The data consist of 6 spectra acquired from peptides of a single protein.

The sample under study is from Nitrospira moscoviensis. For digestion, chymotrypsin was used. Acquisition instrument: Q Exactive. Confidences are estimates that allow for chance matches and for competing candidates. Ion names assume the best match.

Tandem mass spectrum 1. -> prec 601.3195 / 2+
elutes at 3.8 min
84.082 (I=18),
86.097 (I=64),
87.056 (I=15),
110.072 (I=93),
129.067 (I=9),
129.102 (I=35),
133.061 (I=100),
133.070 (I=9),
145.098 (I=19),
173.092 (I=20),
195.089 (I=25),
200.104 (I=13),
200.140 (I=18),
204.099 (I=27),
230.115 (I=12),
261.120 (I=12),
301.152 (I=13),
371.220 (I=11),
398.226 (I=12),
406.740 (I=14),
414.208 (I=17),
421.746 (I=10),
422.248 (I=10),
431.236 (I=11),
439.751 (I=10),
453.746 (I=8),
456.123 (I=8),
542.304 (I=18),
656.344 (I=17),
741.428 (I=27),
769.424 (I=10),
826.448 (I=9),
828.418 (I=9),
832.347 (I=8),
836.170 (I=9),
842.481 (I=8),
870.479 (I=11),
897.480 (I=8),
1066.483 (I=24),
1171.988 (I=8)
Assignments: y1 at 133.061, y2 at 204.099, y3 at 261.120, b4 at 414.208, b5 at 542.304, b6 at 656.344, b7 at 769.424, b8 at 870.479, a8 at 842.481, internal-AGA at 200.104, internal-TAG at 230.115, internal-TAGA at 301.152, imm(K-NH3) at 84.082, imm(L/I) at 86.097, imm(N) at 87.056
Rank 1: REGAKNITAGAN
Estimated probability: 0.99

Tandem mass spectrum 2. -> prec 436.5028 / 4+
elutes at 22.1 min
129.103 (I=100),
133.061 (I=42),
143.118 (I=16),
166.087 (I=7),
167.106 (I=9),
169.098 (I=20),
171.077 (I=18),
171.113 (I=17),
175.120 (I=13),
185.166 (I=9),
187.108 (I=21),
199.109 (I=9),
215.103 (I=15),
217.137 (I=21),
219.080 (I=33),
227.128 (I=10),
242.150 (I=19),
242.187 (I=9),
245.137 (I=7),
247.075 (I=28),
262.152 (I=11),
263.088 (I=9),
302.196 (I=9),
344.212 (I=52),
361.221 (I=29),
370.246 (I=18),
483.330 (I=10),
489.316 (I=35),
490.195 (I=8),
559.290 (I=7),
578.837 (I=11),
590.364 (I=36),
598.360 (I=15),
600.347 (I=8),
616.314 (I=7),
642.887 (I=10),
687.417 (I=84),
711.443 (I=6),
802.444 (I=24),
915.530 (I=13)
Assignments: y1 at 175.120, y2 at 262.152, y3 at 361.221, y4 at 489.316, y5 at 590.364, y6 at 687.417, y6(2+) at 344.212, y7 at 802.444, y8 at 915.530, y11(2+) at 578.837, y12(2+) at 642.887, b2 at 215.103, a2 at 187.108, internal-GI-CO at 143.118, internal-GI at 171.113, internal-PT at 199.109, internal-DM-CO at 219.080, internal-AGI at 242.150, internal-IK at 242.187, internal-DM at 247.075, internal-IKAG at 370.246
Rank 1: VDMIKAGIIDPTKVSR
Estimated probability: 0.99

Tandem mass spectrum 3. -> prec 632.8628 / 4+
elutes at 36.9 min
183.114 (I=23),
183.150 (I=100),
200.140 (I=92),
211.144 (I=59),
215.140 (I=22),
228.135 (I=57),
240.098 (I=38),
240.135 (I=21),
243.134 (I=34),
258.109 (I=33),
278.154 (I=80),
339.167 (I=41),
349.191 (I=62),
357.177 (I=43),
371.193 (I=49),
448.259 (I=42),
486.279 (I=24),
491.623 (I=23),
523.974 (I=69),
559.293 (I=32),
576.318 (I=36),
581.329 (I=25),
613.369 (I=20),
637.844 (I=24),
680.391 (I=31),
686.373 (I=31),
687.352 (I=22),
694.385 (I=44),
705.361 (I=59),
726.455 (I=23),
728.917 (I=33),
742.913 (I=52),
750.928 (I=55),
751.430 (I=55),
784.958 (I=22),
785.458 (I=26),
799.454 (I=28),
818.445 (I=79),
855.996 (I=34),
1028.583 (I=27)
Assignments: y2 at 278.154, y3 at 349.191, y4 at 448.259, y5 at 576.318, y6 at 705.361, y7 at 818.445, y9 at 1028.583, b2 at 228.135, b3 at 357.177, b5 at 613.369, b6 at 726.455, b11(2+) at 637.844, b12(2+) at 694.385, b13(2+) at 750.928, b14(2+) at 799.454, b15(2+) at 855.996, y5-NH3 at 559.293, y6-H2O at 687.352, b3-H2O at 339.167, a2 at 200.140, internal-LP-CO at 183.150, internal-LP at 211.144, internal-LE-CO at 215.140, internal-EQ-H2O at 240.098, internal-LE at 243.134, internal-EQ at 258.109, internal-LEQ at 371.193, internal-PILEQ at 581.329, b13(2+) iso1 at 751.430
Rank 1: INEKKISSMKDLLPILEQVAKM
Estimated probability: 0.99

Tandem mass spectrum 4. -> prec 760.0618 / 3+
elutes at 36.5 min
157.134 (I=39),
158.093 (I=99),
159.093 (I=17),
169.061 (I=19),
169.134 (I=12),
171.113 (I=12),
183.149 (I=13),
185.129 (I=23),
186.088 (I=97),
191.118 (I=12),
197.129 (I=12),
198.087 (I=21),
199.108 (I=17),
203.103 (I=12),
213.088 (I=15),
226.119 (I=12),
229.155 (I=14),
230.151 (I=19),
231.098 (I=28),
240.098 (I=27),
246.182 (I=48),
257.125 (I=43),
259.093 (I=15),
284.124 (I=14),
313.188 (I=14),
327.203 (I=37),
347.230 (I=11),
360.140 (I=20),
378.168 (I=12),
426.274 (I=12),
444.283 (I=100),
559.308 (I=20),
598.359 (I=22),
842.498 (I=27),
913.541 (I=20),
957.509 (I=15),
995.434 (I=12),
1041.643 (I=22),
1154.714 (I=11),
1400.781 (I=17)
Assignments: y2 at 246.182, y3 at 347.230, y4 at 444.283, y5 at 559.308, y8 at 842.498, y9 at 913.541, y10 at 1041.643, y11 at 1154.714, y13 at 1400.781, b2 at 186.088, b3 at 257.125, y2-NH3 at 229.155, y4-H2O at 426.274, b2-NH3 at 169.061, b3-NH3 at 240.098, a2 at 158.093, internal-GI at 171.113, internal-PT at 199.108, internal-TE-CO at 203.103, internal-DP at 213.088, internal-TK at 230.151, internal-TE at 231.098, internal-EE at 259.093, internal-PTK at 327.203, internal-TEE at 360.140, internal-YVD at 378.168
Rank 1: NAATEEYVDMIKAGIIDPTKV
Estimated probability: 0.99

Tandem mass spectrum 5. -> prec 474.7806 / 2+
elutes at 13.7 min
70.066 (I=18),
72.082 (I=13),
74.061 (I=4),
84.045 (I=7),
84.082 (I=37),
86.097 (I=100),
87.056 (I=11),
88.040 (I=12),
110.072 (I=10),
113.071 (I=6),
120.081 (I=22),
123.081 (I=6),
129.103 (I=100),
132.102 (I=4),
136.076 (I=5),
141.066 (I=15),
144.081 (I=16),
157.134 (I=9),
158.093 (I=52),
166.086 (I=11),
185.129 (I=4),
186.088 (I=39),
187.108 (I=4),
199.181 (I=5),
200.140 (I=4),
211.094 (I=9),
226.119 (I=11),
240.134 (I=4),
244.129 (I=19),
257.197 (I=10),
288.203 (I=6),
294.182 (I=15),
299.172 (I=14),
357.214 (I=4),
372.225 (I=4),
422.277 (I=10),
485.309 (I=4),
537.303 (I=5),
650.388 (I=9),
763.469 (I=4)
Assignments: y1 at 166.086, y2 at 294.182, y3 at 422.277, y4 at 537.303, y5 at 650.388, y6 at 763.469, b2 at 186.088, b3 at 299.172, a1 at 87.056, a2 at 158.093, internal-AI-CO at 157.134, internal-AI at 185.129, internal-DK at 244.129, internal-KK at 257.197, internal-LDK at 357.214, internal-DKK at 372.225, internal-LDKK at 485.309, imm(K-NH3) at 84.082, imm(L/I) at 86.097, imm(D) at 88.040, imm(F) at 120.081
Rank 1: NAILDKKF
Estimated probability: 0.99

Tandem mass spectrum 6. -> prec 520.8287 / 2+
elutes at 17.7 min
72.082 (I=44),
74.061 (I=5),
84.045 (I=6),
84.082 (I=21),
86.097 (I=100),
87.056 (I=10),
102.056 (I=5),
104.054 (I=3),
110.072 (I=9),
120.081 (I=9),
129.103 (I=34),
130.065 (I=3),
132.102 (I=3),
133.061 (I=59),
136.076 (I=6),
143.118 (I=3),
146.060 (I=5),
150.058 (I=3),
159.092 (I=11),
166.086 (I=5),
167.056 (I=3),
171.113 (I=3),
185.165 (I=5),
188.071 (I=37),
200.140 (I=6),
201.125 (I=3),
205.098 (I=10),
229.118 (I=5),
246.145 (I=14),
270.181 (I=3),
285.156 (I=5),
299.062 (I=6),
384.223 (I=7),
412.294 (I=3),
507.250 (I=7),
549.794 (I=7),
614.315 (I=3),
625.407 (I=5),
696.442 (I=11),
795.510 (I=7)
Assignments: y1 at 133.061, y2 at 246.145, b2 at 200.140, b4 at 412.294, b7 at 625.407, b8 at 696.442, b9 at 795.510, y2-NH3 at 229.118, internal-VA-CO at 143.118, internal-VA at 171.113, internal-IVG at 270.181, internal-GGVA at 285.156, imm(V) at 72.082, imm(K-NH3) at 84.082, imm(L/I) at 86.097, imm(N) at 87.056
Rank 1: AKIVGGVAVIN
Estimated probability: 0.99

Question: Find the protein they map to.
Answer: Chaperonin GroEL (groEL, A0A0K2G9S5).

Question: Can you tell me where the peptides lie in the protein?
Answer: NAILDKKF (36-43), REGAKNITAGAN (100-111), INEKKISSMKDLLPILEQVAKM (221-242), AKIVGGVAVIN (369-379), NAATEEYVDMIKAGIIDPTKV (478-498), VDMIKAGIIDPTKVSR (485-500).

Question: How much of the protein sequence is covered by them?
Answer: The sequence coverage is 76 of 545 residues, equal to 14%.